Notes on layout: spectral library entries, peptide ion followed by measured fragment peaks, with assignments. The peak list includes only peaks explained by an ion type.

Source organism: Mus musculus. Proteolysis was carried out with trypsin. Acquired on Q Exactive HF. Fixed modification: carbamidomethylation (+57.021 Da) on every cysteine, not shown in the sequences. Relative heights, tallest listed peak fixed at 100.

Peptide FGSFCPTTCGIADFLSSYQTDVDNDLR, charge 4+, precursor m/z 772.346
217.081,4 TD internal
218.059,5 CG internal
223.107,12 SY-CO internal
233.165,5 FL-CO internal
235.107,21 SF internal
251.102,3 SY internal
261.159,4 FL internal
263.103,16 DF internal
264.134,3 a3
274.118,6 b3-H2O
288.203,75 y2
292.129,25 b3
308.105,5 FC internal
331.145,6 CGI internal
334.139,22 ADF internal
411.200,4 a4
421.182,5 b4-H2O
432.187,4 TCGI internal
439.198,3 b4
452.158,4 GSFC internal
460.186,4 CPTT internal
517.204,9 PTTCG internal
517.272,32 y4
529.249,3 y9-H2O²⁺
571.233,5 a5
581.217,15 b5-H2O
599.224,22 b5
632.299,64 y5
714.344,5 y6-NH3
731.368,61 y6
797.335,5 b7
846.395,52 y7
947.440,100 y8
1057.488,18 y9-H2O
1058.475,25 y9-NH3
1075.497,35 y9
1097.416,17 b10-H2O
1115.425,27 b10
1228.516,5 b11
1325.586,18 y11
1394.609,5 y12-H2O
1412.625,30 y12
1414.585,26 b13
P(correct): 0.99

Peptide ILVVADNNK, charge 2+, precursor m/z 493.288
72.081,45 immonium V
84.081,30 immonium K-NH3
86.097,100 immonium L/I
87.056,5 immonium N
88.040,4 immonium D
129.103,22 y1-H2O
130.086,11 y1-NH3
147.113,14 y1
199.180,27 a2
227.175,24 b2
261.156,2 y2
375.197,3 y3
490.228,2 y4
561.261,15 y5
660.329,13 y6
759.401,16 y7
P(correct): 0.99

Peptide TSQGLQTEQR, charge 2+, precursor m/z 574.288
84.045,21 immonium E-H2O
86.097,13 immonium L/I
101.072,55 immonium Q
102.056,3 immonium E
112.088,3 immonium R-NH3
143.119,1 GL-CO internal
157.109,1 y1-H2O
158.093,3 y1-NH3
161.092,23 a2
171.077,7 b2-H2O
171.113,3 GL internal
175.119,19 y1
186.088,6 QG internal
188.103,1 SQ-CO internal
189.087,14 b2
198.088,1 SQ-H2O internal
216.098,8 SQ internal
242.150,1 LQ internal
255.110,3 SQG-H2O internal
273.119,5 SQG internal
286.151,5 y2-NH3
299.136,6 b3-H2O
299.172,8 QGL internal
303.178,25 y2
322.162,1 y5-H2O²⁺
356.157,3 b4-H2O
374.167,6 b4
414.209,1 y3-H2O
415.194,1 y3-NH3
432.221,13 y3
459.258,1 a5
471.244,27 y8-H2O²⁺
472.237,5 LQTE internal
480.254,10 y8²⁺
487.253,1 b5
515.256,1 y4-H2O
516.245,3 y4-NH3
533.269,41 y4
643.316,9 y5-H2O
644.301,13 y5-NH3
661.326,49 y5
774.412,20 y6
813.420,3 y7-H2O
814.411,5 y7-NH3
831.433,100 y7
941.481,3 y8-H2O
942.466,17 y8-NH3
959.491,24 y8
1028.514,2 y9-H2O
1046.531,4 y9
P(correct): 0.99

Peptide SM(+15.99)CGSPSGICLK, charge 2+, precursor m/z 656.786
129.102,35 y1-H2O
130.086,18 y1-NH3
133.043,31 immonium C(cam)
147.113,21 y1
171.076,28 b2-CH4SO
235.074,29 b2
260.196,7 y2
305.091,22 CGS internal
420.226,35 y3
515.230,7 PSGIC internal
590.334,10 y5
677.363,6 y6
774.416,100 y7
861.440,25 y8
918.469,34 y9
1078.506,49 y10
P(correct): 0.99